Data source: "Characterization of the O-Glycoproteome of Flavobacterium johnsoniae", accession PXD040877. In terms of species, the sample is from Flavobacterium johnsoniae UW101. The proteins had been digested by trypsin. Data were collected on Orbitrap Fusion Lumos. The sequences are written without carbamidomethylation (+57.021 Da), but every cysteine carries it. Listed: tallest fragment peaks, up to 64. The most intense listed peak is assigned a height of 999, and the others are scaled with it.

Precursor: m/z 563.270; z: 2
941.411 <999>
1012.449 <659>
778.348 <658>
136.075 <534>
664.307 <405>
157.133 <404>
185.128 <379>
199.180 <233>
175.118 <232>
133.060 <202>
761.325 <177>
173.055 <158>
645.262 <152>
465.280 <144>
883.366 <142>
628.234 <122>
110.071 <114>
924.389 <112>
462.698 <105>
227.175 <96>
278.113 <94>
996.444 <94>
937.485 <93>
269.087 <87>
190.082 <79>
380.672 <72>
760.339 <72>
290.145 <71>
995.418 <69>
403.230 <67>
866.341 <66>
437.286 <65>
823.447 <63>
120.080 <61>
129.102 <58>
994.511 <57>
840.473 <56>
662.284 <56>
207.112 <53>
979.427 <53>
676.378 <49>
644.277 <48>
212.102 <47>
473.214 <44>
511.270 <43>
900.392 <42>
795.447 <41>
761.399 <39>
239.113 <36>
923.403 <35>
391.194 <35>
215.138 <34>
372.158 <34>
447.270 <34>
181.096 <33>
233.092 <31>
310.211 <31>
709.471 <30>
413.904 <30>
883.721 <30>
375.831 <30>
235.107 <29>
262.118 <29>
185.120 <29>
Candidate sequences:
1. IAYNTCLDR (99%)
PTMs: only the fixed ones
Chemical formula: C47H76N14O16S
Calculated monoisotopic mass: 1124.5284 Da
Cleavages seen: 7 of 8
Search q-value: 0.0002
Organism: Flavobacterium johnsoniae
Neutral mass: 1124.525 Da
Marked peaks: [(136.075, "immonium Y"), (157.133, "a2"), (175.118, "y1"), (185.128, "b2"), (207.112, "int(AY-CO)"), (235.107, "int(AY)"), (278.113, "int(YN)"), (290.145, "y2"), (380.672, "y6-H2O²⁺"), (403.230, "y3"), (462.698, "y7-NH3²⁺"), (664.307, "y5"), (760.339, "y6-H2O"), (761.325, "y6-NH3"), (778.348, "y6"), (923.403, "y7-H2O"), (924.389, "y7-NH3"), (941.411, "y7"), (995.418, "y8-NH3"), (1012.449, "y8")]